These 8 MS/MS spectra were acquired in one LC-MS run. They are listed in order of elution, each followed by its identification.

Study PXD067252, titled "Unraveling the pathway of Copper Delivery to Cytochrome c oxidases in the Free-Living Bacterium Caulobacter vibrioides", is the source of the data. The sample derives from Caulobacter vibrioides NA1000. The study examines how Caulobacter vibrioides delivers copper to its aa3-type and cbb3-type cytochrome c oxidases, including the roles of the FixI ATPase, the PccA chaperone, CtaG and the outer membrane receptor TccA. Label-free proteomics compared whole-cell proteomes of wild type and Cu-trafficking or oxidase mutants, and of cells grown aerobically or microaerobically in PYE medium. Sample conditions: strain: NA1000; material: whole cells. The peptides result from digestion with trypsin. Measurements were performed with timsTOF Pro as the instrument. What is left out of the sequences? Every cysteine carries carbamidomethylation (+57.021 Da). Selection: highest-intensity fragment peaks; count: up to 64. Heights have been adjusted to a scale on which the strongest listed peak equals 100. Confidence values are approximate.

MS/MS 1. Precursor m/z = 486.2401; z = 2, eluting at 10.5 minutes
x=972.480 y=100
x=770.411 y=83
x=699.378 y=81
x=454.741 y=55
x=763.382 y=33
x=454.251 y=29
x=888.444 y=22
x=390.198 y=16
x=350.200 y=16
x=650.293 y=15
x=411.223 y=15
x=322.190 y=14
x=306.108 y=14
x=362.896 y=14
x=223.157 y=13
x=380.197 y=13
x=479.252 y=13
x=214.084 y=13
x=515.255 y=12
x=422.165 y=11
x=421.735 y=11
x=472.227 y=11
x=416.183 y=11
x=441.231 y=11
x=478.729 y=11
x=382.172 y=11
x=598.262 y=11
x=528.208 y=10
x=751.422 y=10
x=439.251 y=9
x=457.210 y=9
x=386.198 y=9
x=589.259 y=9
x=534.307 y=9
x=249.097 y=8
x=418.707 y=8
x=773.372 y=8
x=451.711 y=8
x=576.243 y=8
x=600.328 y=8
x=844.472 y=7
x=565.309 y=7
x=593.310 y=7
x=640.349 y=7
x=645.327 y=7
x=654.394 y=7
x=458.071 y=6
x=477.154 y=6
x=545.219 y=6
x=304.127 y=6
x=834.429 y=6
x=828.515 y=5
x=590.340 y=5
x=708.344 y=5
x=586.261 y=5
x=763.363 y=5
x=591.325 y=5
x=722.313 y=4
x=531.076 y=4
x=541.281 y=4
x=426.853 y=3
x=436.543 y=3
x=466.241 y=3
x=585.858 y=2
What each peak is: b3 = 322.190, b5 = 598.262, y5 = 650.293, y6-CH4SO = 699.378, y6 = 763.382, y7 = 834.429
ID: HAIEM[Oxidation]QAR (fairly confident)
Monoisotopic mass: 970.4654 Da; Intensity explained: 18%; Protein's organism: Caulobacter vibrioides; Measured neutral mass: 970.466 Da

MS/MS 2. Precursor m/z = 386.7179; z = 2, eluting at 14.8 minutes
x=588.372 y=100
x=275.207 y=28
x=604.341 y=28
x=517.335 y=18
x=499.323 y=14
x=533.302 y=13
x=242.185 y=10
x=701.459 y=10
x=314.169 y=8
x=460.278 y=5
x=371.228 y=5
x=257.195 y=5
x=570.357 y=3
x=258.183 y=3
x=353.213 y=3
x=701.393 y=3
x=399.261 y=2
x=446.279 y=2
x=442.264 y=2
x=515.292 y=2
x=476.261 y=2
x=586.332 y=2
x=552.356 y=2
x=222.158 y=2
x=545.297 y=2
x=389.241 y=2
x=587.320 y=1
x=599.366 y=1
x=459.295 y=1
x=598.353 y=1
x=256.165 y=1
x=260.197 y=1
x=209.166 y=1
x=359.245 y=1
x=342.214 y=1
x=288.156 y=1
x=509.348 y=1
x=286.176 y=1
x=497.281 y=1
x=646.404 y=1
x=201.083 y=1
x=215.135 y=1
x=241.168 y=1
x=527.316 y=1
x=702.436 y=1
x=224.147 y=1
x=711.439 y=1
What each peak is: y3-NH3 = 342.214, y3 = 359.245, y4 = 446.279, y5-H2O = 515.292, y5 = 533.302, y6-H2O = 586.332, y6-NH3 = 587.320, y6 = 604.341, y7 = 701.393
ID: APASSLAR (confident)
Monoisotopic mass: 771.4239 Da; Intensity explained: 18%; Protein's organism: Caulobacter vibrioides; Measured neutral mass: 771.421 Da

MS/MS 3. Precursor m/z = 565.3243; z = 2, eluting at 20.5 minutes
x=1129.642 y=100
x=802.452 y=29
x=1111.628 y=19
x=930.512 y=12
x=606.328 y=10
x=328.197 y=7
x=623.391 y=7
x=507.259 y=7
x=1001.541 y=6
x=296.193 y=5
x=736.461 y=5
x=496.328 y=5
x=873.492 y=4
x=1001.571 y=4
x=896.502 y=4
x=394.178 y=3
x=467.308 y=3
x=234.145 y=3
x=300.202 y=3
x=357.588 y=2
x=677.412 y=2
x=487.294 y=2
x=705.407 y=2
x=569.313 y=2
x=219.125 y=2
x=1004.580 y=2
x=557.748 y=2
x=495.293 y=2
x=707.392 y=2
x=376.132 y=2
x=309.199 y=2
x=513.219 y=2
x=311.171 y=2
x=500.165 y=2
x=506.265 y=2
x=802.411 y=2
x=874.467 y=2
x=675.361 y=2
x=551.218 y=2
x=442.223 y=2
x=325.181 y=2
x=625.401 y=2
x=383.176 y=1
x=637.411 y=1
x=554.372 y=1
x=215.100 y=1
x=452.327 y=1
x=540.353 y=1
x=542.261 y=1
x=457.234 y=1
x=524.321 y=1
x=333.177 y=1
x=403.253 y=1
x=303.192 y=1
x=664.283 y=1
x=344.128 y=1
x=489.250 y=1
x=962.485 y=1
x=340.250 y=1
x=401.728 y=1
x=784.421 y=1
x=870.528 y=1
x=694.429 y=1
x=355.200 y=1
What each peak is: y2 = 234.145, a4 = 300.202, b7-H2O++ = 303.192, b4-NH3 = 311.171, b4 = 328.197, y3 = 394.178, y7++ = 401.728, y4-H2O = 489.250, y4 = 507.259, b6 = 524.321, int PVVLC = 569.313, y5 = 606.328, b7 = 623.391, y6 = 705.407, b8 = 736.461, y7 = 802.452, y8 = 873.492, b9 = 896.502, y9 = 930.512, y10 = 1001.541, precursor = 1129.642
ID: KAGAPVVLCSK (confident)
Monoisotopic mass: 1128.6325 Da; Intensity explained: 68%; Protein's organism: Caulobacter vibrioides; Measured neutral mass: 1128.634 Da

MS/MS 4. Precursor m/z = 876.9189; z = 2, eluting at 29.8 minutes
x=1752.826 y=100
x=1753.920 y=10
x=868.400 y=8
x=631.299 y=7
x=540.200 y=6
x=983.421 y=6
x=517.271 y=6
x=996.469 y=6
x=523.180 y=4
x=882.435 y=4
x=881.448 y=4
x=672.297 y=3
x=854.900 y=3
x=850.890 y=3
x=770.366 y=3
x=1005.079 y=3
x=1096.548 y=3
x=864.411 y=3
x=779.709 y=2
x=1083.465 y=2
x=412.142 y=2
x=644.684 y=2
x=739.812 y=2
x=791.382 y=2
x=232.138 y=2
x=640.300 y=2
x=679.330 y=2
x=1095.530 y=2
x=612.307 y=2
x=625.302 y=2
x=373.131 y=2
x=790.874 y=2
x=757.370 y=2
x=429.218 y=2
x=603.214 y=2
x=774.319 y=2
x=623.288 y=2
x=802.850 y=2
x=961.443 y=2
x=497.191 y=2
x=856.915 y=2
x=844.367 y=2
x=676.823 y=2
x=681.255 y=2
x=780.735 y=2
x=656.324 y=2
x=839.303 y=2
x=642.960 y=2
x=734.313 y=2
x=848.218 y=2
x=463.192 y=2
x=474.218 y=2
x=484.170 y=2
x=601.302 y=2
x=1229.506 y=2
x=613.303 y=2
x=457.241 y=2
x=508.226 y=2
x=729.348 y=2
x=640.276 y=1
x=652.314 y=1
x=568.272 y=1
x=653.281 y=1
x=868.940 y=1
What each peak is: y2 = 232.138, y10++ = 612.307, y5 = 631.299, b6-H2O = 640.300, y11++ = 676.823, b7 = 757.370, y13++ = 790.874, y13++ M+1 = 791.382, y7-NH3 = 864.411, precursor-NH3++ = 868.400, y7 = 881.448, y8 = 996.469, y9 = 1095.530, precursor = 1752.826
ID: ATLDEQVDHIDFHGR (confident)
Monoisotopic mass: 1751.8227 Da; Intensity explained: 54%; Protein's organism: Caulobacter vibrioides; Measured neutral mass: 1751.823 Da

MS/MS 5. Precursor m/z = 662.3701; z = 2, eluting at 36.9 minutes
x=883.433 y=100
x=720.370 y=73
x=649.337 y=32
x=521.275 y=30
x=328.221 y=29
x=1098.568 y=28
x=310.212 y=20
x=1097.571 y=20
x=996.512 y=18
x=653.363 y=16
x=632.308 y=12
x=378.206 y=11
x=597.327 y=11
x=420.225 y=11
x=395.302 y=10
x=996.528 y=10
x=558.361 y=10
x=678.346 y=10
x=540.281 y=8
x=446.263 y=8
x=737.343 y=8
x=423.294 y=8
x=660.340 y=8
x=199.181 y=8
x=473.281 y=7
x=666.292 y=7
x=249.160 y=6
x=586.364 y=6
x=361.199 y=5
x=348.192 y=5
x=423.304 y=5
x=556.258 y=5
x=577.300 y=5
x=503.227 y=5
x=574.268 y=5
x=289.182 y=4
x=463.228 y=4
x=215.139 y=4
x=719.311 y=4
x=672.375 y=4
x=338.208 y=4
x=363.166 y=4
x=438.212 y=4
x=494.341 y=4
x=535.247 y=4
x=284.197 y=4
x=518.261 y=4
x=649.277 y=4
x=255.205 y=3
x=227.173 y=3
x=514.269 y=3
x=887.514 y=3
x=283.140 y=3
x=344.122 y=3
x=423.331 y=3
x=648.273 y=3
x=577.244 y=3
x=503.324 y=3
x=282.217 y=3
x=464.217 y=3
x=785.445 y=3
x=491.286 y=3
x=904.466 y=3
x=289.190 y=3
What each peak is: a2 = 199.181, int LT = 215.139, b2 = 227.173, y3 = 289.190, b3-H2O = 310.212, b3 = 328.221, int LYA = 348.192, int YAQ = 363.166, y4 = 420.225, b4-H2O = 423.294, int LTLY = 491.286, y5 = 521.275, y10-H2O++ = 540.281, b5-H2O = 586.364, y11-NH3++ = 597.327, y6-NH3 = 632.308, y6 = 649.337, precursor-H2O++ = 653.363, y7 = 720.370, b7-H2O = 785.445, y8 = 883.433, y9 = 996.512, y10 = 1097.571
ID: LLTLYAQTMAAK (confident)
Monoisotopic mass: 1322.7268 Da; Intensity explained: 65%; Protein's organism: Caulobacter vibrioides; Measured neutral mass: 1322.726 Da

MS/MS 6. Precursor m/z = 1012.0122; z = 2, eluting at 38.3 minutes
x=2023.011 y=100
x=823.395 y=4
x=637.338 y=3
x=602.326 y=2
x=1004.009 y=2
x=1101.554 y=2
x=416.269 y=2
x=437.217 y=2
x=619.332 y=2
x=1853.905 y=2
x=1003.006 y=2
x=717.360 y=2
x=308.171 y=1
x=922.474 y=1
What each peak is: b3 = 308.171, y4 = 416.269, b4 = 437.217, y6 = 602.326, b6-H2O = 619.332, b6 = 637.338, y7 = 717.360, b8 = 823.395, b9 = 922.474, precursor-H2O++ = 1003.006, y11 = 1101.554, precursor = 2023.011
ID: LGHETVEGVAEALDADGALR (fairly confident)
Monoisotopic mass: 2022.0018 Da; Intensity explained: 97%; Protein's organism: Caulobacter vibrioides; Measured neutral mass: 2022.010 Da

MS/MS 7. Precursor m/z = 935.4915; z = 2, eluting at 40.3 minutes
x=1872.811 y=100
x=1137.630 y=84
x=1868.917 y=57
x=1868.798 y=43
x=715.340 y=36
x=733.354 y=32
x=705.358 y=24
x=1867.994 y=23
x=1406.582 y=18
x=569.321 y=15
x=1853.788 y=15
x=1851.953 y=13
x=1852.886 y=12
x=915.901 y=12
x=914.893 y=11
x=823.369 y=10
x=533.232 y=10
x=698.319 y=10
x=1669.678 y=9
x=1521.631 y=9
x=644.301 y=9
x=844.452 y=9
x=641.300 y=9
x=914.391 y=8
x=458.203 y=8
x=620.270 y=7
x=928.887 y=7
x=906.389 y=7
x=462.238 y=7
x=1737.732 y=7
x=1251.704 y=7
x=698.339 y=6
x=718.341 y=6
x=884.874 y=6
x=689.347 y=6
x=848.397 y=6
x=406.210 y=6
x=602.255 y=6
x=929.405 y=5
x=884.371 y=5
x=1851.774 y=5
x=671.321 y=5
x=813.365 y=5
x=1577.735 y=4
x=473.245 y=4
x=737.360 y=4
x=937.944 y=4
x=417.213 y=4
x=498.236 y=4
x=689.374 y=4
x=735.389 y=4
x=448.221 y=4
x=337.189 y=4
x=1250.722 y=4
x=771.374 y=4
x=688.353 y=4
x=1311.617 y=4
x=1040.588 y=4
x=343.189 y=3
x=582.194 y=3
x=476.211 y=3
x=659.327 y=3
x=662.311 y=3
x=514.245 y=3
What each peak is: a5 = 448.221, b5-H2O = 458.203, b5 = 476.211, b6 = 533.232, y11++ = 569.321, b7-H2O = 602.255, b7 = 620.270, y6 = 688.353, y14-NH3++ = 689.374, a8 = 705.358, b8-H2O = 715.340, b8 = 733.354, y8 = 844.452, y10 = 1040.588, y11 = 1137.630, y12 = 1250.722
ID: GFAEAGSLPPVGVADVVER (fairly confident)
Monoisotopic mass: 1868.9632 Da; Intensity explained: 33%; Protein's organism: Caulobacter vibrioides; Measured neutral mass: 1868.968 Da

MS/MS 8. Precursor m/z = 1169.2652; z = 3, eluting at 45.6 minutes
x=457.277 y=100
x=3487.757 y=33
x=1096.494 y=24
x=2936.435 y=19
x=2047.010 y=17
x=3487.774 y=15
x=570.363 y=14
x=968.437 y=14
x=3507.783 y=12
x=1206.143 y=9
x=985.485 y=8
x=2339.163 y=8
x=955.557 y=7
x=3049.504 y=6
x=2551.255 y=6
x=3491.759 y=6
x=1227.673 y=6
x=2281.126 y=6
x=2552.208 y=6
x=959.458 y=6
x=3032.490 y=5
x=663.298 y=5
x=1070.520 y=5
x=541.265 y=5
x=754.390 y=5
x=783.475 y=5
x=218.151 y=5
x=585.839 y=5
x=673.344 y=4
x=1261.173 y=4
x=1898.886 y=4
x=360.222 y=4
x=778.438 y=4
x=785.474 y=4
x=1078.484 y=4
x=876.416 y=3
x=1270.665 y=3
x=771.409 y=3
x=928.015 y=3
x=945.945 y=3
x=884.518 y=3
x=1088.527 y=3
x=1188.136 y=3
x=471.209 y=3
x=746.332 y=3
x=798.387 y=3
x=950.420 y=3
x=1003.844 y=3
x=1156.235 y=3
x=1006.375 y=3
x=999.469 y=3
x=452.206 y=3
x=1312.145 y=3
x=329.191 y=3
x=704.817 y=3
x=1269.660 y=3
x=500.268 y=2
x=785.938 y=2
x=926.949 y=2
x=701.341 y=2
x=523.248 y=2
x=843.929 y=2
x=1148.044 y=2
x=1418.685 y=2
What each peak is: y2 = 218.151, y4 = 360.222, y5 = 457.277, int PSNLE = 541.265, y6 = 570.363, b6 = 663.298, b7-H2O = 746.332, y8 = 783.475, y9 = 884.518, b9-H2O = 950.420, y10 = 955.557, b9 = 968.437, b10-H2O = 1078.484, b10 = 1096.494, y13 = 1227.673, y25-NH3++ = 1261.173, y25++ = 1269.660, b19-H2O = 2047.010, b24 = 2551.255, b28 = 2936.435, b29-NH3 = 3032.490, b29 = 3049.504
ID: VLDDGYTGFQPSNLEITTIDVGNTATNVIPAAAK (fairly confident)
Monoisotopic mass: 3504.7624 Da; Intensity explained: 56%; Protein's organism: Caulobacter vibrioides; Measured neutral mass: 3504.774 Da